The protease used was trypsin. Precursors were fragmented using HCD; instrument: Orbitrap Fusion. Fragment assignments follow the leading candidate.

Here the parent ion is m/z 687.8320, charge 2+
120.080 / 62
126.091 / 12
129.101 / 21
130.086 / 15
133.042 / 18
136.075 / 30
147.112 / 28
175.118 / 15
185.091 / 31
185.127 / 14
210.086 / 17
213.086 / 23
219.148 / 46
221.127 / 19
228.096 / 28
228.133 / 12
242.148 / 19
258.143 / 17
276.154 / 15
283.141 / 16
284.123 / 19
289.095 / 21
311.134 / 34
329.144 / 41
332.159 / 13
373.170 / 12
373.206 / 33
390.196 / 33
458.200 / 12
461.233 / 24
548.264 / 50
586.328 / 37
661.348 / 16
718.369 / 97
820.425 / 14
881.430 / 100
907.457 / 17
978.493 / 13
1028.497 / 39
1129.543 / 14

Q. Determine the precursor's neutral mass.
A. 1373.649 Da, from (m/z − 1.00728) × 2.

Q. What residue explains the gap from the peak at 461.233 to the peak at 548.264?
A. The residue mass of serine (S) is 87.032, which matches the gap of 87.031.

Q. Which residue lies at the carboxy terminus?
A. K = lysine.

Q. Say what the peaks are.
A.
* 120.080 = imm. F
* 129.101 = y1-H2O
* 130.086 = y1-NH3
* 136.075 = imm. Y
* 147.112 = y1
* 228.096 = b3-H2O
* 258.143 = y2-H2O
* 276.154 = y2
* 329.144 = b4-H2O
* 373.170 = y3-NH3
* 390.196 = y3
* 461.233 = y4
* 548.264 = y5
* 661.348 = y6
* 718.369 = y7
* 881.430 = y8
* 1028.497 = y9
* 1129.543 = y10

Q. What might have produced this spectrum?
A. GSTTFYGLSANEK
Confidence: 0.99
Further peaks fit a co-eluting peptide: GEPDASSFPSGGLR, charge 2, m/z 688.83; its peaks: y1 175.118, b3 284.123, y6 586.328, y8 820.425, y9 907.457, y10 978.493